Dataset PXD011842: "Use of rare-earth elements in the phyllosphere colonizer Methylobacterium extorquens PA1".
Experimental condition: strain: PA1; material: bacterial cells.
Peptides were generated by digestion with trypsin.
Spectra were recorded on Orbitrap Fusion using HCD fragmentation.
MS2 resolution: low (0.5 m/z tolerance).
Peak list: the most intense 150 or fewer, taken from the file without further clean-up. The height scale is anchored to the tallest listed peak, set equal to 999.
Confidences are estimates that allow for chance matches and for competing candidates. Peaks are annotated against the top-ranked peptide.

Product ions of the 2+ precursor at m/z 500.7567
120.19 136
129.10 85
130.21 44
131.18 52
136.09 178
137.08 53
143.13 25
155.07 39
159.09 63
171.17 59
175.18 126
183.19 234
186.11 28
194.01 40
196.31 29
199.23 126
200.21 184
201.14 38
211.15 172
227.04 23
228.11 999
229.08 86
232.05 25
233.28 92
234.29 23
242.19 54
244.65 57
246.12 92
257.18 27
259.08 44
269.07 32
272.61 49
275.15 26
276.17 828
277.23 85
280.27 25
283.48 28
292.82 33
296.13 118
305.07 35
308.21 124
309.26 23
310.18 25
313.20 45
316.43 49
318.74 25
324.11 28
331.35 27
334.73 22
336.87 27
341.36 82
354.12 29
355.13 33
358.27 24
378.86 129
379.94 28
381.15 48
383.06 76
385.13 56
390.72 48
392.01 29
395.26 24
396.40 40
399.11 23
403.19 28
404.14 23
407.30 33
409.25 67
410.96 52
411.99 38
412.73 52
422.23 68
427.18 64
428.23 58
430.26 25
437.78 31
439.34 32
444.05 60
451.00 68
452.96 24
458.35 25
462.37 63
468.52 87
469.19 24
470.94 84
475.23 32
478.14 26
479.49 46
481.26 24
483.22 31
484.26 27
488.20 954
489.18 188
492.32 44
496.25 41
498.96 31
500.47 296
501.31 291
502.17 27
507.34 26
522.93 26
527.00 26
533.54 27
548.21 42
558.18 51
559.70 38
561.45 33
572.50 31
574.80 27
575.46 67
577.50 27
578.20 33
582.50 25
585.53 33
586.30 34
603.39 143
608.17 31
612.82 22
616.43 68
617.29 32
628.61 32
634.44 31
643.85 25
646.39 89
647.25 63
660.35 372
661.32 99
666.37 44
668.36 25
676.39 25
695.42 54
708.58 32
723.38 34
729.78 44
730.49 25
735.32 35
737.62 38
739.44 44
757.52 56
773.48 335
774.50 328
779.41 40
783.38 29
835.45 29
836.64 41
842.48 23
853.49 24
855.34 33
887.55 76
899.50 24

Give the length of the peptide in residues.
The peptide is 9 residues long.

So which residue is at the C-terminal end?
Arginine [R].

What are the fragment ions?
175.18 (y1), 200.21 (a2), 211.15 (b2-NH3), 228.11 (b2), 276.17 (y2), 341.36 (b3), 488.20 (y4), 489.18 (y4 isotope), 496.25 (b5-NH3), 603.39 (y5), 660.35 (y6), 661.32 (y6 isotope), 773.48 (y7)

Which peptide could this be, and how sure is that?
LNIGDPDTR
Reliability: 99%

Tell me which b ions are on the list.
b2 and b3.

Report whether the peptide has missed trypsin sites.
Zero.